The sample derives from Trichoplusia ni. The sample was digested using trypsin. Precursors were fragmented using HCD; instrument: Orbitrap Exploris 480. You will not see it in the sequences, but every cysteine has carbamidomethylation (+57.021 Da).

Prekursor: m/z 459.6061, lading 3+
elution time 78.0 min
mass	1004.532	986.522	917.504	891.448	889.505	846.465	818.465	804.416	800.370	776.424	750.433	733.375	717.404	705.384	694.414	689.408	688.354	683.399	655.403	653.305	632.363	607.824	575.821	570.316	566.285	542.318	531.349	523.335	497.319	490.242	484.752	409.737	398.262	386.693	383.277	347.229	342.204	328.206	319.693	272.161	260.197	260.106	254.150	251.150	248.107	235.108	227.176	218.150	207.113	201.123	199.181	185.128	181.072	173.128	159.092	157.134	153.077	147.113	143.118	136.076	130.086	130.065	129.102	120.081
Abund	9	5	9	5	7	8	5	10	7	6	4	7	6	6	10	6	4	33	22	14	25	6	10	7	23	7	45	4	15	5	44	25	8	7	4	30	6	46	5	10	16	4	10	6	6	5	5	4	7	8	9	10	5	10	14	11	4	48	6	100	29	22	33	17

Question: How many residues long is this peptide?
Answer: It contains 11 residues.

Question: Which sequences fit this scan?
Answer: ILRNWYAISIK
Match confidence: high, 99%
Other candidates: none in contention

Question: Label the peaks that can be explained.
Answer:
  147.11 y1
  260.20 y2
  347.23 y3
  531.35 y5
  694.41 y6
  575.82 y9^2
  632.36 y10^2
  227.18 b2
  383.28 b3
  497.32 b4
  683.40 b5
  342.20 b5^2
  846.47 b6
  917.50 b7
  129.10 y1-18
  130.09 y1-17
  199.18 a2
  655.40 a5
  818.47 a6
  889.51 a7
  157.13 int(AI-28)
  173.13 int(IS-28)
  185.13 int(AI)
  201.12 int(IS)
  207.11 int(YA-28)
  235.11 int(YA)
  254.15 int(AIS-18)
  272.16 int(AIS)
  570.32 int(LRNW)
  136.08 immonium Y
  159.09 immonium W

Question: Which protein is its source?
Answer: Golgi to ER traffic protein 4 homolog (LOC113492173, A0A7E5VAL3), residues 244 to 254.

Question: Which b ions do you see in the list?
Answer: b2, b3, b4, b5, b6 and b7.

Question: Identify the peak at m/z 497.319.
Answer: m/z 497.319 is assigned as b4, that is, the first 4 residues (ILRN), charge 1+.

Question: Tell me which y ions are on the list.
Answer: y1, y2, y3, y5, y6, y9 and y10.